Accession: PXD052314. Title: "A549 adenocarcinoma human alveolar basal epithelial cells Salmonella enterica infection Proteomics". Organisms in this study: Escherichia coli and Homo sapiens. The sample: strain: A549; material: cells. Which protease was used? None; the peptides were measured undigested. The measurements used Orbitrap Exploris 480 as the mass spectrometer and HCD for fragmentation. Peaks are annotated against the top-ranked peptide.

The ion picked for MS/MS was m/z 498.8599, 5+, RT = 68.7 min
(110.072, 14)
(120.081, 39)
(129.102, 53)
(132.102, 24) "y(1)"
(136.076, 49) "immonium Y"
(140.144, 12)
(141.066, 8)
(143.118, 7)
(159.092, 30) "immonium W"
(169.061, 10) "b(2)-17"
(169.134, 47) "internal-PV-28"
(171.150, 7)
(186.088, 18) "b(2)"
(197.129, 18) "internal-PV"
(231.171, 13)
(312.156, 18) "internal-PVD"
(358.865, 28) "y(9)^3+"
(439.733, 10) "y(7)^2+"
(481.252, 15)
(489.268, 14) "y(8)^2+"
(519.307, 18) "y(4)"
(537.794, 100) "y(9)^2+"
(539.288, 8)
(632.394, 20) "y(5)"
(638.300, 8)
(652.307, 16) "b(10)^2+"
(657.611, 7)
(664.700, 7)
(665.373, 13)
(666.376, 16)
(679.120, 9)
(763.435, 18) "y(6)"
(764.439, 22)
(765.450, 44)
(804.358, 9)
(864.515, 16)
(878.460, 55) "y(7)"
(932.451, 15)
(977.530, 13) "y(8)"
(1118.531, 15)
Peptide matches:
- ANWKYKYGYEIPVDMLCKRI, 90%
Modified residues: none
Theoretical neutral mass: 2489.2599 Da
Mass error: +1.3 ppm
Cleavages seen: 9 of 19
Protein match: Proteasome subunit alpha type-6 (PSMA6, P60900)
Position in protein: 99-118